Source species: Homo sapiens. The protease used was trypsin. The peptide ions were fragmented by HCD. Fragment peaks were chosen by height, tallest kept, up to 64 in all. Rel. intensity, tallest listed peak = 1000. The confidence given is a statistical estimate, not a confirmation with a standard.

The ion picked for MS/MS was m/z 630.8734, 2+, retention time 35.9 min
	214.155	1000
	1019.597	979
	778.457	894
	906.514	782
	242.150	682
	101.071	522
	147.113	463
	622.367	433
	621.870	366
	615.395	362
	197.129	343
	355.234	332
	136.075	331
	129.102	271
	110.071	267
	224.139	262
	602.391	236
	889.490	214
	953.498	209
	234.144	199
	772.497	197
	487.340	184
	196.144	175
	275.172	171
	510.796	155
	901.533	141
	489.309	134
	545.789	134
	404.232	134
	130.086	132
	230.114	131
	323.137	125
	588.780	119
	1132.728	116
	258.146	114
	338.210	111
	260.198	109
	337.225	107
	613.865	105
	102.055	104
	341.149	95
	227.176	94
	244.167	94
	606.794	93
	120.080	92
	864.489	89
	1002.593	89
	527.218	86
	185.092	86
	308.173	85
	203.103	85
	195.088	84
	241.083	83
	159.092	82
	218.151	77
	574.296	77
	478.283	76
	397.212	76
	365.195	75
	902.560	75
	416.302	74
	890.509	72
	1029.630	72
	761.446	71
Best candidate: QLLQYQARLK
Probability correct: 99%
Mods: none
Formula: C57H97N17O15
Protein: GRIP and coiled-coil domain-containing protein 1 (GCC1, Q96CN9)
Location: 27-36
Species: Homo sapiens
Peaks accounted for: 101.071 a1 | 129.102 y1-H2O | 130.086 y1-NH3 | 136.075 imm(Y) | 147.113 y1 | 214.155 a2 | 224.139 b2-H2O | 227.176 int. LL | 242.150 b2 | 260.198 y2 | 337.225 b3-H2O | 338.210 b3-NH3 | 355.234 b3 | 416.302 y3 | 487.340 y4 | 615.395 y5 | 621.870 precursor-H2O++ | 622.367 precursor-NH3++ | 778.457 y6 | 889.490 y7-NH3 | 906.514 y7 | 1019.597 y8